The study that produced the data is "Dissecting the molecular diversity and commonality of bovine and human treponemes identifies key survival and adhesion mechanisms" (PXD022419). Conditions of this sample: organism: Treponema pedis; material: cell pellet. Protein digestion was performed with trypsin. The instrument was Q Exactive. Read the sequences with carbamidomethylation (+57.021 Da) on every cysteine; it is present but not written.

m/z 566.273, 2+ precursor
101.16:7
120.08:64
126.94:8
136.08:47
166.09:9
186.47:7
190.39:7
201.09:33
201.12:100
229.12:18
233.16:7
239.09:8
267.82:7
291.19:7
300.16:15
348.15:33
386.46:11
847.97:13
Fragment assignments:
* 166.09 = y1
* 229.12 = b2
* 300.16 = b3
* 201.12 = a2
* 201.09 = int(AE)
* 348.15 = int(AEF)
* 120.08 = immonium F
* 136.08 = immonium Y
Leading candidate: DIAEFIYNF
Chance of being right: 90%
Not ruled out: none
Mods: none
Molecular formula: C55H74N10O16
Monoisotopic mass: 1130.5284 Da
Matched intensity: 80%